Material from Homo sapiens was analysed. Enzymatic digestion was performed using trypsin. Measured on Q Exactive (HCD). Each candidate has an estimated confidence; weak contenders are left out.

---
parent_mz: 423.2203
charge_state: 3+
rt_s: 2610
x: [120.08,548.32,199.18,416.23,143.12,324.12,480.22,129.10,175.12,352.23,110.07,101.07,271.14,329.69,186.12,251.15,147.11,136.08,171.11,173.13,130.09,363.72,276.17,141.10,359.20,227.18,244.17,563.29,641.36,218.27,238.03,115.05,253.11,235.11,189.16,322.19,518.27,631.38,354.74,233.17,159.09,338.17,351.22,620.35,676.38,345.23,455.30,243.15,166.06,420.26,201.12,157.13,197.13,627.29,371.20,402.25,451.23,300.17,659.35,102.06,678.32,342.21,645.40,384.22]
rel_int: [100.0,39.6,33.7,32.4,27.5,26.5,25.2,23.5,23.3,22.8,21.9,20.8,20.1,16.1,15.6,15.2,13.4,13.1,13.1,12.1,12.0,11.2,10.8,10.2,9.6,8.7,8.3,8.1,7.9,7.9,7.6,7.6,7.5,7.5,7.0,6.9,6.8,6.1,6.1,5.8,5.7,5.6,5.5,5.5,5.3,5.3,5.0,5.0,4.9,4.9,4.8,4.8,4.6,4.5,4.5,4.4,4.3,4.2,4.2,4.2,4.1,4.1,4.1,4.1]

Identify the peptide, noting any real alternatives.
VK[GG]LADFGM[Oxidation]TR
Confidence: confident
Other contenders: none close

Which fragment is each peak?
175.12 y1, 276.17 y2, 480.22 y4, 627.29 y5, 342.21 b2, 455.30 b3, 641.36 b5, 359.20 y3-CH4SO, 416.23 y4-CH4SO, 563.29 y5-CH4SO, 678.32 y6-CH4SO, 120.08 imm(F)

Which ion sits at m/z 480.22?
The peak at m/z 480.22 is assigned to y4, which represents the last 4 residues (GMTR), charge 1+.